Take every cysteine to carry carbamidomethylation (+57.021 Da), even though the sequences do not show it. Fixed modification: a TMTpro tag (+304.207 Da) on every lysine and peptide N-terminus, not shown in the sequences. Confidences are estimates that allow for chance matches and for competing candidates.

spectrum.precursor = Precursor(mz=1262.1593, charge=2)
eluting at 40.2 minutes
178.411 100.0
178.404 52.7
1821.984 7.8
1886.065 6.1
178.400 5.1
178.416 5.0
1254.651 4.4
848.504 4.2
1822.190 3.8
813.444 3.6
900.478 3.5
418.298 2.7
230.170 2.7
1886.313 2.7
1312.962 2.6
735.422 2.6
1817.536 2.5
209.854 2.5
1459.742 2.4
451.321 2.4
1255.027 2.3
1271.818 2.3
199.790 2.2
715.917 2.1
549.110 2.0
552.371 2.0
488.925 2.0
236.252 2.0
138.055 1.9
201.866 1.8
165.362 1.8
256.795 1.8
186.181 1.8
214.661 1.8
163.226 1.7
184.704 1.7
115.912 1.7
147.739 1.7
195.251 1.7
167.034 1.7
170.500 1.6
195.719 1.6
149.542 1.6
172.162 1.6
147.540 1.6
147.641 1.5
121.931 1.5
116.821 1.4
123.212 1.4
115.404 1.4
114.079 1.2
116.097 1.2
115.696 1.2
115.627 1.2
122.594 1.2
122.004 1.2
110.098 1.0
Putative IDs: {"LSETISEGTSNSLSTCTK": 0.90}
Modified residues: only the fixed ones | Chemical formula: C92[13C]14H181N23[15N]4O40S | Share of listed intensity explained: 8% | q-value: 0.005 | Protein: Ankyrin repeat domain-containing protein 17 (ANKRD17, O75179) | Taxon: Homo sapiens | Precursor neutral mass: 2522.304 Da | Order taken from the database: S2-T4, S6-E7, G8-L13, T15-C16
Fragment annotation: b1 418.298, y1 451.321, y2 552.371, b4 735.422, y4 813.444, b5 848.504, y5 900.478, y11 1459.742

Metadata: Taxonomy: Homo sapiens. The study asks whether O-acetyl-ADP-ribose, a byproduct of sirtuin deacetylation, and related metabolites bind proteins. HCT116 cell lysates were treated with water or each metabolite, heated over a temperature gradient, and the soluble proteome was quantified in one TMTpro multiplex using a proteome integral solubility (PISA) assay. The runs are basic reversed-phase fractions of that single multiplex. Sample details: strain: HCT116; material: cell lysate; extract: soluble fraction after 48-58 °C heat gradient; multiplexed treatments: water control, O-acetyl-ADP-ribose, ADP-ribose, nicotinamide, NAD, AMP (1 mM each). The proteins underwent trypsin digestion. The instrument in this experiment was Orbitrap Fusion Lumos; ions were fragmented by HCD.